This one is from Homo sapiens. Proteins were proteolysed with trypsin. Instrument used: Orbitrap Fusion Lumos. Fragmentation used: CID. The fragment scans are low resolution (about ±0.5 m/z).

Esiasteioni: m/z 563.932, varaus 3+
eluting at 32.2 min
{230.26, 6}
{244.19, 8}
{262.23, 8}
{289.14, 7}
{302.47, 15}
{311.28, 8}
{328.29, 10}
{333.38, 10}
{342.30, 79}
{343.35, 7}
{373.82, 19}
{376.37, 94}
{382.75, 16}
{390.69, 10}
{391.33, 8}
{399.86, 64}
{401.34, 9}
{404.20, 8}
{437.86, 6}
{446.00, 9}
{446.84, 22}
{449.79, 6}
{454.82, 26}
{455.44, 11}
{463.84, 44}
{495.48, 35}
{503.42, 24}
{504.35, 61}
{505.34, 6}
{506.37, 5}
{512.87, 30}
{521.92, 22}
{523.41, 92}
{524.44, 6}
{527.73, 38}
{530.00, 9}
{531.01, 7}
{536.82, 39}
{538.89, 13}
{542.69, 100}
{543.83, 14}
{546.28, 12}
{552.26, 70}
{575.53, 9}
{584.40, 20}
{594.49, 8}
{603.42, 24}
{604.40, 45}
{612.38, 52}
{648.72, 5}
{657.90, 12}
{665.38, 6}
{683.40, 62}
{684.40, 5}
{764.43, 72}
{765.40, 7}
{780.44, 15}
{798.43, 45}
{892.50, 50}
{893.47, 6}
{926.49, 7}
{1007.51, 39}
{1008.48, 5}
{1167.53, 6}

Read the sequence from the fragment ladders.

Precursor at m/z 563.932 and 3+, hence neutral mass 1688.774 Da.

Take water plus a proton (19.018) as the start and read the y series from the C-terminus:
y1 376.37: +357.35 = K(+229.16)
y2 523.41: +147.04 = maybe F, or M(+15.99)
y3 683.40: +159.99 = C(+57.02)
y4 798.43: +115.03 = D
y5 926.49: +128.06 = Q
Last y -> MH+ (whole peptide): 763.29 = a gap of unknown composition

The b-ion series, read from the N-terminus, with a start of 1.007 (one proton):
b1 343.35: +342.34 = L/I with the terminal +229.16
b2 503.42: +160.07 = C(+57.02)
b3 604.40: +100.98 = T
b4 764.43: +160.03 = C(+57.02)
b5 892.50: +128.07 = Q
b6 1007.51: +115.01 = D
b7 1167.53: +160.02 = C(+57.02)
Taking water and the last b ion from MH+ leaves 504.24 = a gap that fits F + K(+229.16), or K(+229.16) + M(+15.99) (order open)

Result: [+229.1629]-LC[+57.0215]TC[+57.0215]QDC[+57.0215]{147.04}K[+229.1629], incomplete where a mass is shown. Read L as L or I.

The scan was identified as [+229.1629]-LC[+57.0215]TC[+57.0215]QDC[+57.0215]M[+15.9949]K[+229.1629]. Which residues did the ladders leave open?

147.04: M[+15.9949], 147.035 by calculation
Total: 1688.776 Da calculated, 1688.774 Da from the precursor.

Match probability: 99%
Labelled peaks: [(376.37, "y1"), (523.41, "y2"), (262.23, "y2²⁺"), (683.40, "y3"), (342.30, "y3²⁺"), (798.43, "y4"), (399.86, "y4²⁺"), (926.49, "y5"), (463.84, "y5²⁺"), (594.49, "y7²⁺"), (343.35, "b1"), (503.42, "b2"), (604.40, "b3"), (764.43, "b4"), (382.75, "b4²⁺"), (892.50, "b5"), (446.84, "b5²⁺"), (1007.51, "b6"), (504.35, "b6²⁺"), (1167.53, "b7"), (584.40, "b7²⁺"), (657.90, "b8²⁺"), (780.44, "y4-H2O"), (454.82, "y5-H2O²⁺"), (373.82, "b4-H2O²⁺"), (437.86, "b5-H2O²⁺"), (495.48, "b6-H2O²⁺"), (575.53, "b7-H2O²⁺"), (524.44, "y2 13C"), (684.40, "y3 13C"), (765.40, "b4 13C"), (893.47, "b5 13C"), (1008.48, "b6 13C")]